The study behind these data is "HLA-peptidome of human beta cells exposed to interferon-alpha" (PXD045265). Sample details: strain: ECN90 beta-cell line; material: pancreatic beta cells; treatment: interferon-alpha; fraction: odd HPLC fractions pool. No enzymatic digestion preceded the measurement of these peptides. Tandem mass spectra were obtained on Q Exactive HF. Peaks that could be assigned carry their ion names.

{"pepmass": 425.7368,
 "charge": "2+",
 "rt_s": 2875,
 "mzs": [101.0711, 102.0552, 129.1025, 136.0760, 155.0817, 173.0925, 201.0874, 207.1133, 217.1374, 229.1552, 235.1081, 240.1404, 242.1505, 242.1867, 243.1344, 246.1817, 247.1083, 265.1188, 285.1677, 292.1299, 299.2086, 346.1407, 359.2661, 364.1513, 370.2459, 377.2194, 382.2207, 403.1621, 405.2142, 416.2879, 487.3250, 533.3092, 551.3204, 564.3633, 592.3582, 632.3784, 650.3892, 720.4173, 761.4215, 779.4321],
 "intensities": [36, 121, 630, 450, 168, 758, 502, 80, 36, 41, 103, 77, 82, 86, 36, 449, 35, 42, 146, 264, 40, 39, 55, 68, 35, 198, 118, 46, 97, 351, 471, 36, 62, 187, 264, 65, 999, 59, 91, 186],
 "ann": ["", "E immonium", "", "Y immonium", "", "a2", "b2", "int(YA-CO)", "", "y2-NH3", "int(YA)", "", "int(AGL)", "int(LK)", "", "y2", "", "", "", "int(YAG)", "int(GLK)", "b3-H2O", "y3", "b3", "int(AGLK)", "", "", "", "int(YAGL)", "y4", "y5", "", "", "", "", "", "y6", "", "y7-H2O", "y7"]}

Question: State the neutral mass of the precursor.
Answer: 849.459 Da, which is the difference m/z − 1.00728 multiplied by 2.

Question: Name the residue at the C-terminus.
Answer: Valine, written V.

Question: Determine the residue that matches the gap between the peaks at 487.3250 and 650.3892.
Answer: The residue mass of tyrosine (Y) is 163.0633, which matches the gap of 163.0642.

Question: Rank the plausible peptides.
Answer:
- AEYAGLKV (99%)

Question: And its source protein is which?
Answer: Roundabout homolog 1 (ROBO1, Q9Y6N7), residues 1411 to 1418.

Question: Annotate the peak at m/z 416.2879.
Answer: m/z 416.2879 is identified as y4, representing the last 4 residues (GLKV), charge 1+.

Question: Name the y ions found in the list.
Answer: y2, y3, y4, y5, y6 and y7.